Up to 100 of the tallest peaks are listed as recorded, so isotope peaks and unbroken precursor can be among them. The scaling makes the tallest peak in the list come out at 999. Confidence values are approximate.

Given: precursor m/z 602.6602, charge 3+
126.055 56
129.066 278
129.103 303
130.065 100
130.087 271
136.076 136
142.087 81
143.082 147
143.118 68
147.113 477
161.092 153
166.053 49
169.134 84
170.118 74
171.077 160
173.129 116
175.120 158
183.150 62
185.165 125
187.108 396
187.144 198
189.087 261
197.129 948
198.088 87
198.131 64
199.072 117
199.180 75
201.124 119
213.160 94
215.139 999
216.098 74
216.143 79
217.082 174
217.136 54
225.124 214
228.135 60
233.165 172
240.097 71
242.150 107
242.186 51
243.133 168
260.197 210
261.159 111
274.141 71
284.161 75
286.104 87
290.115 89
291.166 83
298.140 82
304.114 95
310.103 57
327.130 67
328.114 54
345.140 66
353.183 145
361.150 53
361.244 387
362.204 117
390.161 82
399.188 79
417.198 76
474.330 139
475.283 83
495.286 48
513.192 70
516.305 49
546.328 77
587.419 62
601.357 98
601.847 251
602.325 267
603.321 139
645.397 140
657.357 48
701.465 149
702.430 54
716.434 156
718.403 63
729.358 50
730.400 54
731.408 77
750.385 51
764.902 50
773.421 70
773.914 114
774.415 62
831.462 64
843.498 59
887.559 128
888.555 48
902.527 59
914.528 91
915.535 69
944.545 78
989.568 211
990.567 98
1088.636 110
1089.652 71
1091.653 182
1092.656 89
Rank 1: EIQSEQGFK(cm)NLITLK (0.75) / another sequence or form (0.25)
Precursor neutral mass: 1804.959 Da
Peak labels: 215.139 = a2; 147.113 = y1; 361.244 = y3; 129.103 = y1-H2O; 130.087 = y1-NH3; 225.124 = b2-H2O; 260.197 = y2; 1091.653 = y9; 243.133 = b2; 701.465 = y6; 353.183 = b3-H2O; 474.330 = y4; 887.559 = y7; 773.914 = y13-NH3++; 1092.656 = y9 isotope; 216.143 = a2 isotope; 546.328 = y9++; 773.421 = y13-H2O++; 327.130 = internal QSE-H2O; 345.140 = internal QSE; 718.403 = y12++; 587.419 = y5; 774.415 = y13-NH3++ isotope; 242.186 = y2-H2O; 764.902 = b13-H2O++; 888.555 = y7 isotope

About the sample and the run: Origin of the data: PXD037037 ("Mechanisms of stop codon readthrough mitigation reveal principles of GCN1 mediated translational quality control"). The study covers Caenorhabditis elegans and Homo sapiens. The digesting enzyme was trypsin. The measurements used Q Exactive HF as the mass spectrometer and HCD for fragmentation.